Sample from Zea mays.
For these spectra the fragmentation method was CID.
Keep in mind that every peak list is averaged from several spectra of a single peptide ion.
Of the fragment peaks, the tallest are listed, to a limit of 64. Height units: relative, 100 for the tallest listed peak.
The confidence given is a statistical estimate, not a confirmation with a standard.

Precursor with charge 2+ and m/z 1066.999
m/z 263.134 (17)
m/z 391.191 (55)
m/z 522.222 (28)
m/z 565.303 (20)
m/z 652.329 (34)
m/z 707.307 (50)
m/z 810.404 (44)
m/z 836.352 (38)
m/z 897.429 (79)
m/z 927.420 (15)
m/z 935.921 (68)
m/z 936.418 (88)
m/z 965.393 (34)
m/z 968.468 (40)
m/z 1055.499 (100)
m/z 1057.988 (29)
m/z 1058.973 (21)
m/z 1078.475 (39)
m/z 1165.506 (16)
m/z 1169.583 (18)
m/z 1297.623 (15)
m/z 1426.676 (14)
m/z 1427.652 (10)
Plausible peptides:
1. YVQMGQEEISASGTSYLNR (99%)
PTMs: none
Monoisotopic mass: 2131.9844 Da
Bonds covered: 11 of 18
Order not fixed by the main ion series: Y1-V2, M4-Q6, G13-T14, Y16-R19
Explained peaks: 1055.50 y10 | 936.42 y17(2+) iso1 | 897.43 y8 | 935.92 y17(2+) | 391.19 b3 | 707.31 b6 | 810.40 y7 | 968.47 y9 | 1078.48 b9 | 836.35 b7 | 965.39 b8 | 652.33 y5 | 1057.99 prec-18(2+) | 565.30 y4 | 263.13 b2 | 1165.51 b10 | 1297.62 y12 | 1426.68 y13